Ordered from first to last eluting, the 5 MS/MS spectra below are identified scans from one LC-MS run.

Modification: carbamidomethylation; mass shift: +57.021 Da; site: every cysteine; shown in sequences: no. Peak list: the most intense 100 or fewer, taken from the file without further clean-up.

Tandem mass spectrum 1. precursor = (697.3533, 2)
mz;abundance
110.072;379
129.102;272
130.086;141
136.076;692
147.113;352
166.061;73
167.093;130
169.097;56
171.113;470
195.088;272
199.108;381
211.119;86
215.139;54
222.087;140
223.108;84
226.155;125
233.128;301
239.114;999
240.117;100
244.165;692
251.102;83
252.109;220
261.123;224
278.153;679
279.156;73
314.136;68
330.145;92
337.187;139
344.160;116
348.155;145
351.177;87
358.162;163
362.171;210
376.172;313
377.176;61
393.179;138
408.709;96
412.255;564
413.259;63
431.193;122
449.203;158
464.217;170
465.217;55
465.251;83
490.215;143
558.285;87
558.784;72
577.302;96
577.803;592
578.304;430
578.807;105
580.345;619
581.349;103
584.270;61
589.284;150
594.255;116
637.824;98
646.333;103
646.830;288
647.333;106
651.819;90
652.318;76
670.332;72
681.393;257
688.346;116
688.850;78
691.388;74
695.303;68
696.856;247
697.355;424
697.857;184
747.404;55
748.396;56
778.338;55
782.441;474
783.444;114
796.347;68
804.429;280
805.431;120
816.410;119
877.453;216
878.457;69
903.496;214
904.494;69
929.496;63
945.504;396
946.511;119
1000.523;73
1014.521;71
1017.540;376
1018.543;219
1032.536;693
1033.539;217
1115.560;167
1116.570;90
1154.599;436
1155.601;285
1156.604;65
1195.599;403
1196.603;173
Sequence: TPYSYTTPAPAPK (0.99)
Cleavages seen: 10 of 12
Neutral mass: 1392.692 Da
Marked peaks: 1032.536 [y10+], 136.076 [imm(Y)], 244.165 [y2+], 580.345 [y6+], 412.255 [y4+], 782.441 [y8+], 171.113 [a2+], 697.355 [precursor++], 1195.599 [y11+], 945.504 [y9+], 199.108 [b2+], 147.113 [y1+], 233.128 [PY-CO internal], 646.830 [y12++], 129.102 [y1-H2O+], 681.393 [y7+], 261.123 [PY internal], 1033.539 [y10+ M+1], 362.171 [b3+], 697.857 [precursor++ M+1], 1196.603 [y11+ M+1], 449.203 [b4+], 348.155 [PYS internal], 130.086 [y1-NH3+], 337.187 [PAPA internal], 226.155 [y2-H2O+], 431.193 [b4-H2O+], 946.511 [y9+ M+1], 344.160 [b3-H2O+], 594.255 [b5-H2O+], 688.346 [precursor-H2O++], 783.444 [y8+ M+1], 647.333 [y12++ M+1], 581.349 [y6+ M+1], 637.824 [y12-H2O++], 330.145 [PYS-H2O internal], 223.108 [YS-CO internal], 251.102 [YS internal], 688.850 [precursor-H2O++ M+1], 1014.521 [y10-H2O+], 695.303 [b6-H2O+], 796.347 [b7-H2O+], 413.259 [y4+ M+1], 169.097 [PA internal]
Apparently also in the isolation window: THHNVGGLLADMK, 2+, precursor 696.86. Ions: 239.114 [b2+], 278.153 [y2+], 376.172 [b3+], 393.179 [y3+], 464.217 [y4+], 490.215 [b4+], 577.302 [y5+], 589.284 [b5+], 747.404 [y7+], 804.429 [y8+], 816.410 [b8+], 903.496 [y9+], 929.496 [b9+], 1017.540 [y10+], 1115.560 [b11+], 1154.599 [y11+]

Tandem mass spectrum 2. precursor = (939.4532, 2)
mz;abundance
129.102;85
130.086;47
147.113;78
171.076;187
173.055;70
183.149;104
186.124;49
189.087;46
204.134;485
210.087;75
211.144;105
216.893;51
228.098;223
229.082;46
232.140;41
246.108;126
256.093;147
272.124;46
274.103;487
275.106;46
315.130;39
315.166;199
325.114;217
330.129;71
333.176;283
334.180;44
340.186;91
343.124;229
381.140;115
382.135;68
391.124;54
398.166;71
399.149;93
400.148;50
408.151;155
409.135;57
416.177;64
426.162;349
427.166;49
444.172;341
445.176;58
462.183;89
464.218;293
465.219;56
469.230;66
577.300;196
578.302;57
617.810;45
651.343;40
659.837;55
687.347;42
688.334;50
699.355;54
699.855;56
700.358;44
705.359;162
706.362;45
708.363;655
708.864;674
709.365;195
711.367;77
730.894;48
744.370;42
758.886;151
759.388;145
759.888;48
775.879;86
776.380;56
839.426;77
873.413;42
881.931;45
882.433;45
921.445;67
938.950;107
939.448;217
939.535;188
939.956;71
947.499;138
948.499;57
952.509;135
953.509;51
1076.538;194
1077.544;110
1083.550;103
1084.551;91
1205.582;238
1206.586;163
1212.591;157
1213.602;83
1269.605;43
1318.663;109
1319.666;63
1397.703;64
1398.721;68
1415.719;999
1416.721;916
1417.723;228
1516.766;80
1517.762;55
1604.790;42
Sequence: DGTSTPLEEK(gg)QLMEGK via the M+1 peak (0.99)
Cleavages seen: 14 of 15
Neutral mass: 1876.892 Da (M+1 peak)
Marked peaks: 1415.719 [y11+], 1416.721 [y11+ M+1], 708.864 [y11++ M+1], 708.363 [y11++], 274.103 [b3+], 204.134 [y2+], 444.172 [b5-H2O+], 464.218 [y4+], 333.176 [y3+], 1205.582 [y9+], 343.124 [b4-H2O+], 1417.723 [y11+ M+2], 939.448 [precursor++ M+1], 315.166 [y3-H2O+], 577.300 [y5+], 709.365 [y11++ M+2], 1076.538 [y8+], 171.076 [TS-H2O internal], 1206.586 [y9+ M+1], 705.359 [y6+], 758.886 [y12++], 256.093 [b3-H2O+], 759.388 [y12++ M+1], 947.499 [y7+], 246.108 [a3+], 1077.544 [y8+ M+1], 1318.663 [y10+], 938.950 [precursor++], 211.144 [PL internal], 183.149 [PL-CO internal], 340.186 [PLE internal], 462.183 [b5+], 129.102 [y1-H2O+], 1516.766 [y12+], 147.113 [y1+], 711.367 [PLEEK(gg) internal], 839.426 [PLEEK(gg)Q internal], 939.956 [precursor++ M+2], 173.055 [b2+], 469.230 [PLEE internal], 1397.703 [y11-H2O+], 1319.666 [y10+ M+1], 445.176 [b5-H2O+ M+1], 948.499 [y7+ M+1], 578.302 [y5+ M+1], 465.219 [y4+ M+1], 699.855 [y11-NH3++], 1517.762 [y12+ M+1], 659.837 [y10++], 699.355 [y11-H2O++], 688.334 [y6-NH3+], 186.124 [y2-H2O+], 759.888 [y12++ M+2], 130.086 [y1-NH3+], 189.087 [TS internal], 275.106 [b3+ M+1], 706.362 [y6+ M+1], 700.358 [y11-NH3++ M+1], 334.180 [y3+ M+1], 687.347 [y6-H2O+]

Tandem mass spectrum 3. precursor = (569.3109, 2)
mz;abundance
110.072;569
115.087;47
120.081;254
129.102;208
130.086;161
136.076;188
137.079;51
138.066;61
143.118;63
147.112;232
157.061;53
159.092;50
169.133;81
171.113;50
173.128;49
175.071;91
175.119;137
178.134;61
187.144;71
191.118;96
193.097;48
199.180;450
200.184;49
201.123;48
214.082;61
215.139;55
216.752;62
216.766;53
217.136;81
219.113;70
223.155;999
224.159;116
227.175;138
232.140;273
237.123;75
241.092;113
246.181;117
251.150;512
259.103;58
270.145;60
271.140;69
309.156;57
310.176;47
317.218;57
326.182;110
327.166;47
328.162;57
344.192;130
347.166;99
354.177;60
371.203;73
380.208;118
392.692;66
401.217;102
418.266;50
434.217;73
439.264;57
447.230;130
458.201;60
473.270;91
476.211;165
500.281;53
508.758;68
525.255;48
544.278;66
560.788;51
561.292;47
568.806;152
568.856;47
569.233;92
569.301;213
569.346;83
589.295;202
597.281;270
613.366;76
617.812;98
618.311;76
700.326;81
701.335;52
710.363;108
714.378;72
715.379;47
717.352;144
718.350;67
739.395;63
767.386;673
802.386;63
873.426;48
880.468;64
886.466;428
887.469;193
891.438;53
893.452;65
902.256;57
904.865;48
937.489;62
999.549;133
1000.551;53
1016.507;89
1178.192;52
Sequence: HIFSFSTAVK via the M+1 peak (0.99)
Cleavages seen: 7 of 9
Neutral mass: 1136.607 Da (M+1 peak)
Marked peaks: 223.155 [a2+], 110.072 [imm(H)], 251.150 [b2+], 886.466 [y8+], 120.081 [imm(F)], 147.112 [y1+], 129.102 [y1-H2O+], 887.469 [y8+ M+1], 130.086 [y1-NH3+], 568.806 [precursor++], 999.549 [y9+], 380.208 [b3-H2O+], 246.181 [y2+], 224.159 [a2+ M+1], 802.386 [b7-H2O+], 739.395 [y7+], 317.218 [y3+], 1000.551 [y9+ M+1], 891.438 [b8+], 500.281 [y9++], 418.266 [y4+], 873.426 [b8-H2O+]

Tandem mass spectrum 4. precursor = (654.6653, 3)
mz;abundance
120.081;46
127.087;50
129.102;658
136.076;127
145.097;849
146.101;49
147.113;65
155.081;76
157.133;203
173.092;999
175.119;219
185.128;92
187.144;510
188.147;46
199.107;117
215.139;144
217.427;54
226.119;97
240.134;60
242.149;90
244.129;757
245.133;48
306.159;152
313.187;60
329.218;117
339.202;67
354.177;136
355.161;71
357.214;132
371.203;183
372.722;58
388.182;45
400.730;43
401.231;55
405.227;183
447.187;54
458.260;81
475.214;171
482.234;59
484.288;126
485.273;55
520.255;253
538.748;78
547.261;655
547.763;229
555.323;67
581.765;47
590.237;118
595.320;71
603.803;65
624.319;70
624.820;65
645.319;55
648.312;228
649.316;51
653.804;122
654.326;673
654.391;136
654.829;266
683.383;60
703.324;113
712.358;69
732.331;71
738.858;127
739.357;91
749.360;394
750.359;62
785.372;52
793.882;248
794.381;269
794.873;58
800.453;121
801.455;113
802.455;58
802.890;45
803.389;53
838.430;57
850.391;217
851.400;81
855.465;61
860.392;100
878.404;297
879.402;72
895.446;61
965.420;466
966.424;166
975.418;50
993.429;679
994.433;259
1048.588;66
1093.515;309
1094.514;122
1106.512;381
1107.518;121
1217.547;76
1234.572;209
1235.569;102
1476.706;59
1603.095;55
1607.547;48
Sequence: TAAIQK(gg)QIDETQDVMR via the M+1 peak (0.99)
Cleavages seen: 14 of 15
Neutral mass: 1960.974 Da (M+1 peak)
Marked peaks: 173.092 [b2+], 145.097 [a2+], 244.129 [b3+], 993.429 [y8+], 654.326 [precursor+++], 749.360 [y6+], 1106.512 [y9+], 878.404 [y7+], 794.381 [y12-NH3++], 994.433 [y8+ M+1], 520.255 [y4+], 793.882 [y12-H2O++], 648.312 [y5+], 175.119 [y1+], 1234.572 [y10+], 157.133 [AI-CO internal], 371.203 [QK(gg) internal], 405.227 [y3+], 306.159 [y2+], 357.214 [b4+], 738.858 [y11++], 484.288 [IQK(gg) internal], 1107.518 [y9+ M+1], 329.218 [a4+], 1235.569 [y10+ M+1], 860.392 [y7-H2O+], 226.119 [b3-H2O+], 185.128 [AI internal], 739.357 [y11++ M+1], 242.149 [IQ internal], 155.081 [b2-H2O+], 1217.547 [y10-NH3+], 879.402 [y7+ M+1], 732.331 [y6-NH3+], 712.358 [b12-H2O++], 339.202 [b4-H2O+], 555.323 [AIQK(gg) internal], 750.359 [y6+ M+1], 855.465 [b7+], 313.187 [AIQ internal], 1476.706 [y11+], 485.273 [b5+], 803.389 [y12++ M+1], 649.316 [y5+ M+1], 975.418 [y8-H2O+], 146.101 [a2+ M+1], 245.133 [b3+ M+1], 802.890 [y12++]

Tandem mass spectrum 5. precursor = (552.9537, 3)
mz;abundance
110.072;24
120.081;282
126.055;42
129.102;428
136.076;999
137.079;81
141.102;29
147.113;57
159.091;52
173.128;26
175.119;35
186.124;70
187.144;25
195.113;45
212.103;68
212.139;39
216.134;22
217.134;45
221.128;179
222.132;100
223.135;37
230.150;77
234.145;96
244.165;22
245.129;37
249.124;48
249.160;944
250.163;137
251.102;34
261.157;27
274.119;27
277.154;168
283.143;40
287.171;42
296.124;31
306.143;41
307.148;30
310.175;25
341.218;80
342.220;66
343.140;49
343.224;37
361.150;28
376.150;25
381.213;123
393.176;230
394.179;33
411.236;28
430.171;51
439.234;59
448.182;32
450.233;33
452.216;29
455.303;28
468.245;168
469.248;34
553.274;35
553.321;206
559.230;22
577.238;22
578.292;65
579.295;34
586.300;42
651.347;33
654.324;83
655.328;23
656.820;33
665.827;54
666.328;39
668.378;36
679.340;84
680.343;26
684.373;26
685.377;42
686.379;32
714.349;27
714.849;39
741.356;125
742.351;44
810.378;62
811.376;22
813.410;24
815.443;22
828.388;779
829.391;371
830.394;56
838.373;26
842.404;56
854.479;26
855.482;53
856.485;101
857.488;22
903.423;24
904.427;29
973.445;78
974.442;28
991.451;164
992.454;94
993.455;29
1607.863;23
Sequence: TKPPPFFYTGKPNY (0.99)
Cleavages seen: 9 of 13
Neutral mass: 1655.839 Da
Marked peaks: 136.076 [imm(Y)], 120.081 [imm(F)], 393.176 [y3+], 679.340 [y6+], 137.079 [imm(Y) M+1], 230.150 [b2+], 578.292 [y5+], 439.234 [PPPF internal], 842.404 [y7+], 665.827 [y11++], 287.171 [TGK internal], 586.300 [PPPFF internal], 666.328 [y11++ M+1], 212.139 [b2-H2O+], 714.849 [y12++ M+1], 668.378 [b6+], 579.295 [y5+ M+1], 394.179 [y3+ M+1], 656.820 [y11-H2O++], 651.347 [b6-NH3+], 450.233 [YTGK internal], 296.124 [y2+], 714.349 [y12++], 261.157 [b5++], 680.343 [y6+ M+1], 310.175 [b3-NH3+], 376.150 [y3-NH3+], 815.443 [b7+]

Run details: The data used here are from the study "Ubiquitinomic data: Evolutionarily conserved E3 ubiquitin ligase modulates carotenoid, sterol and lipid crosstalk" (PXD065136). The sample is from Phaffia rhodozyma. Sample conditions: strain: CBS 6938; material: cells; time: 12 h culture; extract: K-ε-GG ubiquitin remnant peptide enrichment. The protease used was trypsin. MS2 spectra: HCD, acquired on Q Exactive HF-X.